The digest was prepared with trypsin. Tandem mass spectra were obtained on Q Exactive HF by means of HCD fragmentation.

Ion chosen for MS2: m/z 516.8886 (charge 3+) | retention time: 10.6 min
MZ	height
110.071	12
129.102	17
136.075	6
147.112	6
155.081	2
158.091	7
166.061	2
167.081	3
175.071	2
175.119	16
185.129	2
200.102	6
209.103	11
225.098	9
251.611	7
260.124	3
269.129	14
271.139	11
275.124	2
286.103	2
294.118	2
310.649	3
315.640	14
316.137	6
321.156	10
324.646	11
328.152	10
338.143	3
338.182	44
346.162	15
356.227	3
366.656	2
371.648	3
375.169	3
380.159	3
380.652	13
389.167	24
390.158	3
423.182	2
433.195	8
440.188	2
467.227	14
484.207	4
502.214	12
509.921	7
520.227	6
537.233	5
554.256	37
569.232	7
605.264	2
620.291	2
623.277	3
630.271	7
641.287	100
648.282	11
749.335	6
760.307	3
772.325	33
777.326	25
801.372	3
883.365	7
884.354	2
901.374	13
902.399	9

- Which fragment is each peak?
  immonium H 110.071; immonium Y 136.075; y1-NH3 158.091; SS internal 175.071; y1 175.119; b2 209.103; HS internal 225.098; b5-H2O^2 251.611; HH internal 275.124; b6-H2O^2 315.640; b6-NH3^2 316.137; y2-NH3 321.156; b6^2 324.646; b3-H2O 328.152; y2 338.182; b3 346.162; b7-H2O^2 380.159; b7-NH3^2 380.652; b7^2 389.167; b4 433.195; HSSQ internal 440.188; y3 467.227; b5-H2O 502.214; b5 520.227; y4-NH3 537.233; y4 554.256; a6 620.291; y5-H2O 623.277; b6-H2O 630.271; y5 641.287; b6 648.282; a7 749.335; b7-NH3 760.307; y6 772.325; b7 777.326; y7-H2O 883.365; y7-NH3 884.354; y7 901.374

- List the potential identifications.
  AHHSSQEMSSEYR
Estimated probability: 0.99